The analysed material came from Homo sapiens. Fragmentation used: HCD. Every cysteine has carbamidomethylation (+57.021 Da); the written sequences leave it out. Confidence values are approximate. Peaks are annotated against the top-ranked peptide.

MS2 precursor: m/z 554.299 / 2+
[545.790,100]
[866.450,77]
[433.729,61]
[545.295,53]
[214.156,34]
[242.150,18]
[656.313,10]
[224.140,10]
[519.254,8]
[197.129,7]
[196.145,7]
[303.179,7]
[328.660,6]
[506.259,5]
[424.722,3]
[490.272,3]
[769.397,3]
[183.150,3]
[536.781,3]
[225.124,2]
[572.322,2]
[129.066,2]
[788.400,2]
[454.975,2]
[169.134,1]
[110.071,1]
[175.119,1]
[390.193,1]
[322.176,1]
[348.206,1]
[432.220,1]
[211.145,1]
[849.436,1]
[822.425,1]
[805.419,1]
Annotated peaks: 545.79 (prec-NH3²⁺), 866.45 (y7), 433.73 (y7²⁺), 545.30 (prec-H2O²⁺), 214.16 (a2), 242.15 (b2), 656.31 (y5), 224.14 (b2-H2O), 519.25 (y4), 303.18 (y2), 328.66 (y5²⁺), 424.72 (y7-H2O²⁺), 490.27 (y8²⁺), 769.40 (y6), 183.15 (int IP-CO), 225.12 (b2-NH3), 572.32 (b5-NH3), 788.40 (b7-NH3), 110.07 (imm H), 175.12 (y1), 322.18 (b3-NH3), 348.21 (int PIH), 432.22 (y3), 211.15 (int IP), 805.42 (b7)
Interpretation: QIPIHSEQR
ID confidence: 99%
Also possible: none
Calculated monoisotopic mass: 1106.5833 Da
Cleavages seen: 8 of 8
Precursor neutral mass: 1106.583 Da